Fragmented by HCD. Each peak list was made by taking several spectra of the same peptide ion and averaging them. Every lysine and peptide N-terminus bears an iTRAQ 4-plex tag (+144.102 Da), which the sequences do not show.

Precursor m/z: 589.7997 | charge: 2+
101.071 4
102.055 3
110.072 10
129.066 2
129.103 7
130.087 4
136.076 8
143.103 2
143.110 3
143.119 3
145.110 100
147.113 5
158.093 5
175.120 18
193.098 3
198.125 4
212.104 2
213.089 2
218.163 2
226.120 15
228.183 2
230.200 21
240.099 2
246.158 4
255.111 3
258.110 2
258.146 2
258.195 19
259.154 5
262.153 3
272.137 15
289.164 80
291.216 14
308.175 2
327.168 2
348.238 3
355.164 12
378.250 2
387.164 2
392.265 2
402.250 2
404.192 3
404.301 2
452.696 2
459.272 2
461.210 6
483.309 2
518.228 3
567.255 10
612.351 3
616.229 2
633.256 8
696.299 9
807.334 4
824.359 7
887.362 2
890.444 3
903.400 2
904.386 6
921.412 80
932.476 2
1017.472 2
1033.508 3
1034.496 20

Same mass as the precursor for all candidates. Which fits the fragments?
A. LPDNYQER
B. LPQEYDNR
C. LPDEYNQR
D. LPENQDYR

Result: B, LPQEYDNR. Count the b and y ions that match: 6 for A, 12 for B, 6 for C and 5 for D.

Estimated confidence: confident, 99%
Annotated peaks: 101.071: immonium Q, 102.055: immonium E, 136.076: immonium Y, 145.110: whole tag, 158.093: y1-17, 175.120: y1, 198.125: internal PQ-28, 226.120: internal PQ, 230.200: a1, 240.099: internal QE-18, 258.110: internal QE, 258.195: b1, 272.137: y2-17, 289.164: y2, 355.164: internal PQE, 387.164: y3-17, 404.192: y3, 452.696: y7-17(2+), 461.210: y7(2+), 483.309: b3, 518.228: internal PQEY, 567.255: y4, 612.351: b4, 633.256: internal PQEYD, 696.299: y5, 807.334: y6-17, 824.359: y6, 890.444: b6, 903.400: y7-18, 904.386: y7-17, 921.412: y7